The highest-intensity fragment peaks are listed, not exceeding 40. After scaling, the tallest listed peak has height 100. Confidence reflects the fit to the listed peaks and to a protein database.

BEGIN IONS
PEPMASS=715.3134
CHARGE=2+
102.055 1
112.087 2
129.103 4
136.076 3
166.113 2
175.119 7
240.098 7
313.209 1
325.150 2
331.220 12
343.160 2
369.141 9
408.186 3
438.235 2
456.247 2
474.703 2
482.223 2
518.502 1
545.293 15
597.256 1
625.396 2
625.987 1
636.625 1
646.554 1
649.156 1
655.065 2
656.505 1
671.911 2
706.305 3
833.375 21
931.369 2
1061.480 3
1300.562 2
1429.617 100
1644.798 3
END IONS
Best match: [Gln->pyro-Glu]-QQELDEEEDRR (firm)
PTMs: cyclisation to pyroglutamate on the N-terminus
Calculated mass: 1428.6117 Da
Precursor mass error: +0.4 ppm
Bond coverage: 6 of 10
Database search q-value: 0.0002
Protein: Cilia- and flagella-associated protein 45 (Tb08.4A8.180, Q57UZ3)
Measured neutral mass: 1428.612 Da
Order taken from the database: Q1-Q2, E6-D9
Assigned peaks: 1429.62 -> parent; 833.38 -> y6; 331.22 -> y2; 369.14 -> b3; 175.12 -> y1; 240.10 -> b2; 1061.48 -> y8; 408.19 -> y6-H2O^2+; 706.31 -> parent-H2O^2+; 482.22 -> b4; 112.09 -> R-NH3 immonium; 474.70 -> y7^2+; 931.37 -> y7-NH3; 313.21 -> y2-H2O; 597.26 -> b5; 102.06 -> E immonium

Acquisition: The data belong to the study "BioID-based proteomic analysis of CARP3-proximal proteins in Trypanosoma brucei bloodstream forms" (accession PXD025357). The sample comes from Trypanosoma brucei. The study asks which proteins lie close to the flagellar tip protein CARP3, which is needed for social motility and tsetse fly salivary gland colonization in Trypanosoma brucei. Sample details: material: cells; time: bloodstream form. The proteins were cleaved with trypsin. The mass spectrometer was Q Exactive. The peak lists were processed by MaxQuant, which moves fragments of known charge to their 1+ m/z.